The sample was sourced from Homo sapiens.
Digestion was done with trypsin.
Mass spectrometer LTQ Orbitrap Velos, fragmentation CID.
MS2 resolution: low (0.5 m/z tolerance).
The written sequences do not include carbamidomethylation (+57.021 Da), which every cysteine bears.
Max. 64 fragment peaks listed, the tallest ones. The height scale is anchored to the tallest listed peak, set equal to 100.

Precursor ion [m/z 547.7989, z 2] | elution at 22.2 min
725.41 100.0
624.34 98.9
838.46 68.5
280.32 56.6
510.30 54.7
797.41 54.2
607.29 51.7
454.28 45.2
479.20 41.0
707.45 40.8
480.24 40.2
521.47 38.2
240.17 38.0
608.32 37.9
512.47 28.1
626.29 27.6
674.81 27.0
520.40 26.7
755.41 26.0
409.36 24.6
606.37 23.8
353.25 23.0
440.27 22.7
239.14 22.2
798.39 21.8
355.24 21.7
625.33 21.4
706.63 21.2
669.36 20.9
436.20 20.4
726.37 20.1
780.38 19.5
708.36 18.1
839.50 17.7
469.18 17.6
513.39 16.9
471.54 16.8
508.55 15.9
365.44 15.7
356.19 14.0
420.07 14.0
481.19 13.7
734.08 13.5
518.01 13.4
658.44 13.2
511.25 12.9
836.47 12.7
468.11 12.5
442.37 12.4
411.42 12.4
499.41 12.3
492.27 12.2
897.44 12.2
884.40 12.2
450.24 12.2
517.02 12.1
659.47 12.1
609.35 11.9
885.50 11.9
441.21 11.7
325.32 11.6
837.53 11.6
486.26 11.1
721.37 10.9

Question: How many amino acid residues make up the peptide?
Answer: A total of 9 residues.

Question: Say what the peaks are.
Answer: 280.32 -> y2 +VR(+6.02) | 409.36 -> y3 +E | 510.30 -> y4 +T | 624.34 -> y5 +N | 725.41 -> y6 +T | 838.46 -> y7 +L | 492.27 -> y4-H2O | 606.37 -> y5-H2O | 239.14 -> b2-H2O | 240.17 -> b2-NH3 | 353.25 -> b3-NH3 | 454.28 -> b4-NH3 | 669.36 -> b6-NH3 | 797.41 -> b7-H2O | 897.44 -> b8-NH3 | 511.25 -> y4 M+1 | 625.33 -> y5 M+1 | 726.37 -> y6 M+1 | 839.50 -> y7 M+1

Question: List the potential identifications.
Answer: {"QQLTNTEVR(+6.02)": 0.99}

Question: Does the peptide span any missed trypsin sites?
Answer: No, none.

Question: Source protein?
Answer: Dynamin-like GTPase OPA1, mitochondrial (OPA1, O60313), residues 896 to 904.

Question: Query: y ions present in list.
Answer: y2, y3, y4, y5, y6 and y7.